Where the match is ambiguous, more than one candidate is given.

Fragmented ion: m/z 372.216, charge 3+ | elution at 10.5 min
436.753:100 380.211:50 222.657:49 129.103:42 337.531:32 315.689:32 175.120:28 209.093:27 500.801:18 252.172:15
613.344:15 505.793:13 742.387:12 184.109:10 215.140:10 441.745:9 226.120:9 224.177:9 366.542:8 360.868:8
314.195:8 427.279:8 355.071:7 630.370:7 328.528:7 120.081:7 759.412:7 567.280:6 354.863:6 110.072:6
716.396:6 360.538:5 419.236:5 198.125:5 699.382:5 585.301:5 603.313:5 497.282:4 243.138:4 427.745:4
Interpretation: NKLEGEIRR
Chance of being right: 99%
PTMs: none; Molecular formula: C46H83N17O15; Calculated monoisotopic mass: 1113.6255 Da; Matched intensity: 59%; Backbone bonds with an ion: 6 of 8; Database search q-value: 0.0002
Labelled peaks:
  436.753 y7 2+
  380.211 y6 2+
  222.657 y3 2+
  315.689 y5 2+
  175.120 y1
  500.801 y8 2+
  613.344 y5-NH3
  742.387 y6-NH3
  226.120 b2-NH3
  366.542 parent-NH3 3+
  314.195 y2-NH3
  427.279 y3-NH3
  630.370 y5
  759.412 y6
  243.138 b4 2+
  427.745 y7-H2O 2+

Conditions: organism=Homo sapiens. The sample: strain: RPMI8226; material: myeloma cell line immunoprecipitate; genotype: transfected with HA-EZH2 plasmid; treatment: anti-HA immunoprecipitation (bait HA-EZH2); extract: anti-HA immunoprecipitate, SDS-PAGE gel band, trypsin digest. enzyme=trypsin. Instrument used: LTQ Orbitrap. Fragmentation used: HCD.